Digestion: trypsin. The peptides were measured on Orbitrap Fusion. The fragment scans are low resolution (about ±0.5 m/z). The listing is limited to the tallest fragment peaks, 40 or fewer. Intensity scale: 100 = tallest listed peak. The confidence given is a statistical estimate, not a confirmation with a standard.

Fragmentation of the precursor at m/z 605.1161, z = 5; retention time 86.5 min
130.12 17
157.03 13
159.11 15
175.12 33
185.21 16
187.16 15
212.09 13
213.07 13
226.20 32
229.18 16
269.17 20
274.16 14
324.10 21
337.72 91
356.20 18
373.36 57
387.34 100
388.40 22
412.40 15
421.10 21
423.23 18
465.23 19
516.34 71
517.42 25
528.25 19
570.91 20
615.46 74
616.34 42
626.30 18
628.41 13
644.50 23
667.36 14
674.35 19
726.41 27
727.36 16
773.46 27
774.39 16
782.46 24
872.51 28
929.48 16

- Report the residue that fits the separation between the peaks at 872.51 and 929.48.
  The residue matching the gap of 56.97 is glycine (G), residue mass 57.02.

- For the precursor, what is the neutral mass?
  The value is 3020.544 Da, the product of (m/z − 1.00728) and 5.

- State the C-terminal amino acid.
  Arginine, R.

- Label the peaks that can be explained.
  159.11 imm. W; 175.12 y1; 274.16 y2; 337.72 b5(2+); 356.20 b3-18; 387.34 y3; 388.40 y3+i; 465.23 b8(2+); 516.34 y4; 517.42 y4+i; 570.91 b10(2+); 615.46 y5; 644.50 b11(2+); 674.35 b5; 773.46 b6; 774.39 b6+i; 872.51 b7; 929.48 b8

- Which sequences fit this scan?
  HVHWNVVGPNFIGVHEMIDPQVELVR
Match probability: 0.99

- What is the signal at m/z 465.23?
  The peak at m/z 465.23 is assigned to b8(2+), which represents the first 8 residues (HVHWNVVG), charge 2+.

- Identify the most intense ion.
  m/z 387.34 is labelled y3, which refers to the last 3 residues (LVR), charge 1+.